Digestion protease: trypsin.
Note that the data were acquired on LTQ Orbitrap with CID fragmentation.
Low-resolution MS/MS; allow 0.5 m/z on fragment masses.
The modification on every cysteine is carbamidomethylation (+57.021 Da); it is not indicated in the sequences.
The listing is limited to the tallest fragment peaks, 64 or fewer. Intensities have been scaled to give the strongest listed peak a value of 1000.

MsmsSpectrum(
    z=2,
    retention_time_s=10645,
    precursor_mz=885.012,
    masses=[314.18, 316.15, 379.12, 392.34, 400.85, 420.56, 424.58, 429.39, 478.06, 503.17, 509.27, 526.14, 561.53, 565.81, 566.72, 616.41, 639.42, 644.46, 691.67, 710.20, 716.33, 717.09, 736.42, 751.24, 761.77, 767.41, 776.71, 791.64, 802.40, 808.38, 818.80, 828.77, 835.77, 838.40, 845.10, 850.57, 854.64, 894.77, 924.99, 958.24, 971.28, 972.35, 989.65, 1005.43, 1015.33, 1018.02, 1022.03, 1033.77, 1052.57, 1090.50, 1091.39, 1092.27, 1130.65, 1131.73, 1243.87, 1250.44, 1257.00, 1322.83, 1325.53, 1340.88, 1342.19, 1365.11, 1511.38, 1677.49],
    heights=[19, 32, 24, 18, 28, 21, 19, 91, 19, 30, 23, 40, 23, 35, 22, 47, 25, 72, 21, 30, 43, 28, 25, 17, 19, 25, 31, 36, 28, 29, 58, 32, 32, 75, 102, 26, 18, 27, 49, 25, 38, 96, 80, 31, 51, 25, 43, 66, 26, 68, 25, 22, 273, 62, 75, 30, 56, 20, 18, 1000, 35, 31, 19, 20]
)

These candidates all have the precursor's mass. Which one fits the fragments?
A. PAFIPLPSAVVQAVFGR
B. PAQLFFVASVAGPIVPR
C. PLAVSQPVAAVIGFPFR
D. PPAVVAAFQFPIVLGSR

Option A. Ion types: b and y; matched: 15 for A, 2 for B, 4 for C and 2 for D.

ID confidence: 99%
Fragment ions: 379.12 (y3) | 776.71 (y7) | 1033.77 (y10) | 1130.65 (y11) | 1243.87 (y12) | 1340.88 (y13) | 316.15 (b3) | 429.39 (b4) | 639.42 (b6) | 736.42 (b7) | 894.77 (b9) | 1322.83 (y13-H2O) | 1131.73 (y11 isotope)